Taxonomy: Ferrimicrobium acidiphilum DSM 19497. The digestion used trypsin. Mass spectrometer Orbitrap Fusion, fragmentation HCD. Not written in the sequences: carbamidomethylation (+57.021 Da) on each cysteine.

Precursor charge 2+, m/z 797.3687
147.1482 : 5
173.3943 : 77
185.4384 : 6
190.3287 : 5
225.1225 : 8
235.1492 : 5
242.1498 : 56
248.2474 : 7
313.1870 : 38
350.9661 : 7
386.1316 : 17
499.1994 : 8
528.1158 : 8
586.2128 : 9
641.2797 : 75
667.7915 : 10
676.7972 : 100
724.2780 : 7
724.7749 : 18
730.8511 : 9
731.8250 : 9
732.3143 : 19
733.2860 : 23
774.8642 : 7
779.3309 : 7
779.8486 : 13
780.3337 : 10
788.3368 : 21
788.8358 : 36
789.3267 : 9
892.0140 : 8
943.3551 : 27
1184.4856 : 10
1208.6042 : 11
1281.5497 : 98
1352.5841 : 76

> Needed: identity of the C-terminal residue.
The residue is aspartate (D).

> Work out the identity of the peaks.
mz,ion
386.1316,y3 +HDD
586.2128,y5 +AE
943.3551,y8 +GHY
1184.4856,y10 +IQ
1281.5497,y11 +P
641.2797,y11 2+
1352.5841,y12 +A
676.7972,y12 2+
242.1498,b2 +IQ
313.1870,b3 +A
1208.6042,b11
730.8511,b13 2+ +HD
667.7915,y12-H2O 2+
731.8250,y13-H2O 2+
732.3143,y13-NH3 2+
225.1225,b2-NH3

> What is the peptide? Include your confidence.
IQAPIQGHYAEHDD [99%]

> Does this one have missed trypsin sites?
No missed cleavages.

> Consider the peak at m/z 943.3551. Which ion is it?
The peak at m/z 943.3551 belongs to y8, i.e. the last 8 residues (GHYAEHDD), charge 1+.

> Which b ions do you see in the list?
b2, b3, b11 and b13.